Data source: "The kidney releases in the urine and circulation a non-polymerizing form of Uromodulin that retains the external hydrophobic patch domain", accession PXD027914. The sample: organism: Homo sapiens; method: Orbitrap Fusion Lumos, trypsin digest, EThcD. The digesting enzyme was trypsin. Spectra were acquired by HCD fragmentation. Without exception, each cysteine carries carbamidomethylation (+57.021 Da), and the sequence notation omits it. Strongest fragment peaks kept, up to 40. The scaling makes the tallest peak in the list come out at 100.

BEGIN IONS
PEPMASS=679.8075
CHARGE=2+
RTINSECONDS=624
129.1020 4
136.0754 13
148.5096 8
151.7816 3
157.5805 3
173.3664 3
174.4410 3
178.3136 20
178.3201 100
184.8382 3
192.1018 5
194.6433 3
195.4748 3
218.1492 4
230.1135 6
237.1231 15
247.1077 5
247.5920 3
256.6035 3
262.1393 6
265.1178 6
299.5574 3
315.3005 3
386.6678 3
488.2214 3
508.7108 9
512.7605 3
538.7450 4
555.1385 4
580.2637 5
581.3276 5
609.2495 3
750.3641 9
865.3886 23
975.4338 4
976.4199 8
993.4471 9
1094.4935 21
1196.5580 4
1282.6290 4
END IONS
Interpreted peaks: 129.1020: y1-H2O; 136.0754: immonium Y; 237.1231: a2; 247.1077: b2-H2O; 262.1393: y2; 265.1178: b2; 488.2214: y9-H2O++; 538.7450: y10-H2O++; 609.2495: b5; 750.3641: y7; 865.3886: y8; 975.4338: y9-H2O; 976.4199: y9-NH3; 993.4471: y9; 1094.4935: y10
Proposed sequence: YTTQDSNSTVDK
Confidence in the match: high, 90%
Molecular formula: C55H87N15O25; Monoisotopic mass: 1357.5998 Da; Precursor mass error: +0.5 ppm; Matched intensity: 38%; Backbone bonds with an ion: 5 of 11